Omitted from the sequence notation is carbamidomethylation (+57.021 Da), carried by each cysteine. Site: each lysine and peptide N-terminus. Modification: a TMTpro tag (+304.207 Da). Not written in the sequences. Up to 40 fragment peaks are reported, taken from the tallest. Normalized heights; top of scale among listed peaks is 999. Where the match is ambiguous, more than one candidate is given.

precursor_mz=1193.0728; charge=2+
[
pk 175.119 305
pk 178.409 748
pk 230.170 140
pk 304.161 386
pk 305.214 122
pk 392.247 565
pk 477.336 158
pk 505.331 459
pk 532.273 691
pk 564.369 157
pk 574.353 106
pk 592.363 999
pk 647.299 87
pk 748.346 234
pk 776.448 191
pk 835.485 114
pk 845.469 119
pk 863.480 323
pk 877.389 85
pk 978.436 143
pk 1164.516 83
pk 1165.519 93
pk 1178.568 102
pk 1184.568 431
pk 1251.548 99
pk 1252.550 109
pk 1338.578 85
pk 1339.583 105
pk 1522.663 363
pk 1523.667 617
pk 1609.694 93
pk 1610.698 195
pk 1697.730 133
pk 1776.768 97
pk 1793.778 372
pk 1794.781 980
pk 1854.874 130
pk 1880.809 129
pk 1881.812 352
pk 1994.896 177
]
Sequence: SLSPSSPSSSWTETDVEER (very high)
Chemical formula: C94[13C]7H158N24[15N]2O40; Monoisotopic mass: 2384.1304 Da; Mass error: +0.3 ppm; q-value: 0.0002; Precursor neutral mass: 2384.131 Da; Peptide ends: one end was not made by the enzyme; Residues whose order the peaks leave open: P4-S5, P7-S8, V16-E17
Ions assigned: 175.119 (y1), 304.161 (y2), 532.273 (y4), 647.299 (y5), 748.346 (y6), 877.389 (y7), 978.436 (y8), 1164.516 (y9), 1251.548 (y10), 1338.578 (y11), 1522.663 (y13), 1609.694 (y14), 1793.778 (y16), 1880.809 (y17), 392.247 (b1), 505.331 (b2), 592.363 (b3), 776.448 (b5), 863.480 (b6), 1776.768 (y16-NH3), 574.353 (b3-H2O), 845.469 (b6-H2O), 477.336 (a2), 564.369 (a3), 835.485 (a6), 1184.568 (precursor-NH3++), 305.214 (tag ion), 1165.519 (y9 isotope), 1252.550 (y10 isotope), 1339.583 (y11 isotope), 1523.667 (y13 isotope)

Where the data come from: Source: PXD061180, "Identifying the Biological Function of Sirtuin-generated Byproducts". Species sampled: Homo sapiens. The sample: strain: HCT116; material: cell lysate; extract: soluble fraction after 48-58 °C heat gradient; multiplexed treatments: water control, O-acetyl-ADP-ribose, ADP-ribose, nicotinamide, NAD, AMP (1 mM each). Peptides were produced with trypsin as the protease. The instrument was Orbitrap Fusion Lumos, and the fragmentation method was HCD.